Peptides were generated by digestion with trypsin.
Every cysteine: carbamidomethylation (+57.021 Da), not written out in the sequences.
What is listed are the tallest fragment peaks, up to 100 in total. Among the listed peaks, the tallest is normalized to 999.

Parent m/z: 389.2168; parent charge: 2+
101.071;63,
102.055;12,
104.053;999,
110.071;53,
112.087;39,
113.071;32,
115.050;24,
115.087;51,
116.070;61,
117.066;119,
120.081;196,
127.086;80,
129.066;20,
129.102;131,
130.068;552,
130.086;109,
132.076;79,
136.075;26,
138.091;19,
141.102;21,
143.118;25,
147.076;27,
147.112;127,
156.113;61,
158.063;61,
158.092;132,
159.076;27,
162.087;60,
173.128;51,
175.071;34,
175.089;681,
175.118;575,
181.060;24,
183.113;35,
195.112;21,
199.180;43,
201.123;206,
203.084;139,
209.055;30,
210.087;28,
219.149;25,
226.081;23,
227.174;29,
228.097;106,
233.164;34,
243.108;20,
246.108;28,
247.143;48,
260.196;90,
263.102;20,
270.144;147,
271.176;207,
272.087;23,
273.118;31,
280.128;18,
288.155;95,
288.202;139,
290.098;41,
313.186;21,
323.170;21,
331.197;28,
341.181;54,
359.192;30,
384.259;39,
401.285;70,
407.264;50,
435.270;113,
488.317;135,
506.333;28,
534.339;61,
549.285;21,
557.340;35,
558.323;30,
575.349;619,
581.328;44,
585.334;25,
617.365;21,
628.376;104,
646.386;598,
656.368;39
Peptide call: MASSLLR
Est. probability: 0.99
PTMs: none | Elemental formula: C32H60N10O10S | Bond coverage: 6 of 6 | Neutral mass: 776.419 Da | Stretches of unproven order: none
Interpreted peaks: 104.053 [imm M] | 112.087 [imm R-NH3] | 147.076 [int SS-CO] | 158.092 [y1-NH3] | 159.076 [int AS] | 173.128 [int SL-CO] | 175.071 [int SS] | 175.089 [a2] | 175.118 [y1] | 183.113 [int SL-H2O] | 199.180 [int LL-CO] | 201.123 [int SL] | 203.084 [b2] | 227.174 [int LL] | 228.097 [int ASS-H2O] | 246.108 [int ASS] | 270.144 [int SSL-H2O] | 271.176 [y2-NH3] | 288.155 [int SSL] | 288.202 [y2] | 359.192 [int ASSL] | 384.259 [y3-NH3] | 401.285 [y3] | 488.317 [y4] | 557.340 [y5-H2O] | 558.323 [y5-NH3] | 575.349 [y5] | 628.376 [y6-H2O] | 646.386 [y6]